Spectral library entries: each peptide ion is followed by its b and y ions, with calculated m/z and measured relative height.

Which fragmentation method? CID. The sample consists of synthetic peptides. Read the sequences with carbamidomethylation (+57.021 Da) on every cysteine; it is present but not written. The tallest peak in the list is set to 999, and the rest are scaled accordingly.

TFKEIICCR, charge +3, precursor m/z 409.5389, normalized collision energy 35
168.0784,2 "y2++"
175.1190,20 "y1"
189.1128,1 "b3++"
248.0938,129 "y3++"
249.1234,119 "b2"
253.6341,6 "b4++"
304.6358,163 "y4++"
310.1761,34 "b5++"
335.1496,134 "y2"
361.1778,11 "y5++"
366.7182,182 "b6++"
377.2183,22 "b3"
446.7335,36 "b7++"
489.7466,795 "y7++"
495.1802,999 "y3"
506.2609,28 "b4"
563.2808,227 "y8++"
608.2643,81 "y4"
619.3450,387 "b5"
721.3484,9 "y5"
732.4291,43 "b6"
850.3910,6 "y6"
892.4597,1 "b7"

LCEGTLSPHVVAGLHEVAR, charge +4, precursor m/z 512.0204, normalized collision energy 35
173.1159,2 "y3++"
175.1190,6 "y1"
242.1415,5 "y6+++"
246.1561,55 "y2"
261.1487,1 "y7+++"
274.1220,259 "b2"
306.1666,47 "y5++"
345.2245,27 "y3"
350.8733,3 "y10+++"
362.7086,3 "y6++"
391.2194,15 "y7++"
396.5596,63 "y11+++"
403.1646,84 "b3"
426.7379,31 "y8++"
428.9106,179 "y12+++"
457.9212,137 "y13+++"
460.1860,16 "b4"
474.2671,88 "y4"
476.2722,66 "y9++"
495.6159,110 "y14+++"
498.2344,29 "b9++"
524.6048,30 "b15+++"
525.8063,59 "y10++"
529.2985,64 "y15+++"
547.7686,14 "b10++"
548.3057,696 "y16+++"
561.2337,17 "b5"
567.6190,25 "b16+++"
591.3198,999 "y17+++"
594.3358,92 "y11++"
597.3028,5 "b11++"
600.6418,11 "b17+++"
611.3260,23 "y5"
632.8214,47 "b12++"
642.8622,374 "y12++"
674.3178,24 "b6"
686.3782,239 "y13++"
724.4100,3 "y6"
742.9202,143 "y14++"
761.3498,12 "b7"
781.4315,21 "y7"
786.4036,3 "b15++"
793.4441,35 "y15++"
821.9548,105 "y16++"
852.4686,10 "y8"
858.4026,2 "b8"
886.4761,6 "y17++"
951.5370,16 "y9"
1050.6055,3 "y10"

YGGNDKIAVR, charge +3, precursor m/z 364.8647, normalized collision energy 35
137.5973,1 "y2++"
173.1159,9 "y3++"
175.1190,18 "y1"
221.0921,69 "b2"
229.6579,52 "y4++"
274.1874,71 "y2"
278.1135,7 "b3"
293.7054,41 "y5++"
318.1428,12 "b6++"
345.2245,248 "y3"
351.2189,10 "y6++"
374.6848,4 "b7++"
392.1565,2 "b4"
408.2403,12 "y7++"
410.2034,6 "b8++"
436.7511,308 "y8++"
458.3085,88 "y4"
459.7376,21 "b9++"
465.2618,999 "y9++"
507.1834,32 "b5"
586.4035,6 "y5"
635.2784,39 "b6"
748.3624,3 "b7"
819.3995,1 "b8"
918.4680,1 "b9"

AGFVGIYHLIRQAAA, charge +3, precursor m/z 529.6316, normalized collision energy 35
161.0921,2 "y2"
232.1292,4 "y3"
276.1343,138 "b3"
315.1901,1 "y6++"
360.1878,3 "y4"
371.7321,3 "y7++"
375.2027,148 "b4"
423.2189,8 "b8++"
432.2242,27 "b5"
440.2616,28 "y8++"
516.2889,36 "y5"
521.7933,59 "y9++"
536.3029,1 "b10++"
545.3082,21 "b6"
578.3353,68 "y10++"
606.8460,999 "y11++"
614.3535,10 "b11++"
629.3729,16 "y6"
656.3802,609 "y12++"
678.3828,13 "b12++"
708.3715,4 "b7"
713.9013,106 "b13++"
729.9144,252 "y13++"
742.4570,13 "y7"
749.4199,107 "b14++"
758.4252,156 "y14++"
845.4304,3 "b8"
879.5159,2 "y8"
958.5145,5 "b9"
1042.5792,1 "y9"
1071.5986,1 "b10"

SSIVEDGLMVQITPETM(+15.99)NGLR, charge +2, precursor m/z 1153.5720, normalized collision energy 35
345.2245,12 "y3"
387.2238,7 "b4"
459.2674,18 "y4"
516.2664,21 "b5"
574.2924,18 "y10++"
606.3028,47 "y5"
631.2933,34 "b6"
638.3217,21 "y11++"
688.3148,23 "b7"
707.3505,65 "y6"
753.3762,14 "y13++"
801.3989,48 "b8"
809.9182,25 "y14++"
836.3931,10 "y7"
838.4290,46 "y15++"
932.4393,146 "b9"
933.4459,999 "y8"
960.4637,40 "y17++"
1031.5078,217 "b10"
1034.4935,698 "y9"
1066.5399,38 "y19++"
1110.0559,87 "y20++"
1147.5776,11 "y10"
1159.5664,27 "b11"
1272.6504,363 "b12"
1275.6361,448 "y11"
1373.6981,296 "b13"
1374.7046,429 "y12"
1470.7509,24 "b14"
1505.7451,90 "y13"
1599.7935,27 "b15"
1618.8291,23 "y14"
1675.8506,44 "y15"
1700.8412,27 "b16"
1790.8776,17 "y16"